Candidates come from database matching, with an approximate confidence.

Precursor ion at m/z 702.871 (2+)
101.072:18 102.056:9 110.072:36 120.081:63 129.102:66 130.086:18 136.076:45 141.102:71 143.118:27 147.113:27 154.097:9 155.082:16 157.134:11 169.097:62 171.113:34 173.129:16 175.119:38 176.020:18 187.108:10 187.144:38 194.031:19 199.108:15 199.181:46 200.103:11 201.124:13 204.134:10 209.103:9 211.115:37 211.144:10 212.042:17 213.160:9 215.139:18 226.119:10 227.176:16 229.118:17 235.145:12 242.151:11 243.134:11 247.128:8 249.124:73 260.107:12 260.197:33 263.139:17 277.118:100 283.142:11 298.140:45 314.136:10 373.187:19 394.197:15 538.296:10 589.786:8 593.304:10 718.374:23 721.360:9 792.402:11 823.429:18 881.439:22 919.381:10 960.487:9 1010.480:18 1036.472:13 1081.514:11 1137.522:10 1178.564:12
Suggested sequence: ILPAEYGGTGADIK (prob. 0.99)
Modified residues: none
Calculated mass: 1403.7296 Da
Intensity explained: 24%
Cleavages seen: 7 of 13
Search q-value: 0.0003
Order taken from the database: G7-D12
Peak identities:
ion	m/z
immonium E	102.056
y1-H2O	129.102
y1-NH3	130.086
immonium Y	136.076
y1	147.113
a2	199.181
b2	227.176
y2	260.197
y12++	589.786
y8	718.374
y9	881.439
y10	1010.480
y11	1081.514
y12	1178.564

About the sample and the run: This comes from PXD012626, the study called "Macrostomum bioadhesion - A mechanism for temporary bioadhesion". Organism of origin: Macrostomum lignano. Conditions of this sample: strain: DV1. The digestion used trypsin. Precursors were fragmented using HCD; instrument: Q Exactive.